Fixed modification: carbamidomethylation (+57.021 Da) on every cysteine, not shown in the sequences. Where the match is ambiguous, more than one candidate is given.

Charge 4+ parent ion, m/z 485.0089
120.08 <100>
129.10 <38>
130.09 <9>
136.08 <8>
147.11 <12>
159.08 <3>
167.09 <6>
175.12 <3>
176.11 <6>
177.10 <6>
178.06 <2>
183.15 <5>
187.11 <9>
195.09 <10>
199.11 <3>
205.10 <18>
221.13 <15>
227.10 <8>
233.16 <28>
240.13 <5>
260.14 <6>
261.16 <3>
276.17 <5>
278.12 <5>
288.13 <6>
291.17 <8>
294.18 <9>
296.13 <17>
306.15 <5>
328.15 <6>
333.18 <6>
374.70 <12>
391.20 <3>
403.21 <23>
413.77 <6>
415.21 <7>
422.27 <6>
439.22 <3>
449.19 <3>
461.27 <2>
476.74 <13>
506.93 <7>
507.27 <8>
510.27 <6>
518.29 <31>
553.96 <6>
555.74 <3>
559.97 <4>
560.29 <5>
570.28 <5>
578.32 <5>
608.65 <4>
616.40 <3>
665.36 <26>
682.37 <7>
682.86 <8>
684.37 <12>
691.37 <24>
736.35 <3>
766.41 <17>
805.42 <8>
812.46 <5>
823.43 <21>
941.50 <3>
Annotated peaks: 147.11 is y1; 294.18 is y2; 422.27 is y3; 684.37 is y5; 812.46 is y6; 941.50 is y7; 578.32 is y9++; 691.37 is y11++; 506.93 is y12+++; 608.65 is y15+++; 261.16 is b2; 129.10 is y1-H2O; 130.09 is y1-NH3; 276.17 is y2-H2O; 682.37 is y11-H2O++; 233.16 is a2; 278.12 is int TGH-H2O; 288.13 is int FTG-H2O; 296.13 is int TGH; 306.15 is int FTG; 328.15 is int PET; 391.20 is int KFD; 518.29 is int LEKF; 120.08 is imm F; 507.27 is y12+++ 13C; 682.86 is y11-H2O++ 13C
Peptide candidates:
1) LFTGHPETLEKFDKFK: 99%
Molecular formula: C92H137N21O25; Matched intensity: 55%; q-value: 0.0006; Neutral mass: 1936.006 Da

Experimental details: The biological material was derived from Homo sapiens. The enzyme used for digestion was trypsin. MS2 spectra: HCD, acquired on Q Exactive.